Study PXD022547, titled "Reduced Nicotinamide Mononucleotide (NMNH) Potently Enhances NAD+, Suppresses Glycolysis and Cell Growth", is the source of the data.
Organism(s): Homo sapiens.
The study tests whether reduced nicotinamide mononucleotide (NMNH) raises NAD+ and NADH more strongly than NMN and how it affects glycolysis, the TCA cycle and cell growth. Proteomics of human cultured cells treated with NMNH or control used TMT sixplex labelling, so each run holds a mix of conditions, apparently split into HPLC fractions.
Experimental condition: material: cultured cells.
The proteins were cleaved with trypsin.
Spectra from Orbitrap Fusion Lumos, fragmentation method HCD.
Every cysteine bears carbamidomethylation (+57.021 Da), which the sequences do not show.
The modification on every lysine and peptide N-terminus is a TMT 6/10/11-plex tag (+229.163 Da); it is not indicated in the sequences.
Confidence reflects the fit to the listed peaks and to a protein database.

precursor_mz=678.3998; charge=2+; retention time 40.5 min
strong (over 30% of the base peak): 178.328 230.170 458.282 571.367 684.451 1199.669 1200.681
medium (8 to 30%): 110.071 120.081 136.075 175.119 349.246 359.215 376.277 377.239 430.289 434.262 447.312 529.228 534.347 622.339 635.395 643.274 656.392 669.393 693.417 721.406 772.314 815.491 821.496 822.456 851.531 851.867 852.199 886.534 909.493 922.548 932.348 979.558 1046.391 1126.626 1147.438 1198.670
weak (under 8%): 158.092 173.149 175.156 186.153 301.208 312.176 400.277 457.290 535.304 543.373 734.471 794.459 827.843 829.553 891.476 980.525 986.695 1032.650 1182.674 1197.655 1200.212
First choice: FGTSVTSAK, very high
Modifications: only the fixed ones; Formula: C55[13C]8H104N12[15N]2O18; Precursor mass error: -0.9 ppm; Cleavages seen: 8 of 8; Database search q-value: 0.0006; Organism: Homo sapiens; Observed mass: 1354.785 Da; Termini: one end was not made by the enzyme
Peak assignments: 120.081 [imm F] | 230.170 [intact tag] | 349.246 [a1] | 359.215 [y5-NH3++] | 376.277 [y1] | 377.239 [b1] | 430.289 [y2-NH3] | 434.262 [b2] | 447.312 [y2] | 534.347 [y3] | 535.304 [b3] | 622.339 [b4] | 635.395 [y4] | 669.393 [parent-H2O++] | 693.417 [a5] | 721.406 [b5] | 734.471 [y5] | 794.459 [a6] | 821.496 [y6] | 822.456 [b6] | 891.476 [b7-H2O] | 909.493 [b7] | 922.548 [y7] | 979.558 [y8] | 980.525 [b8]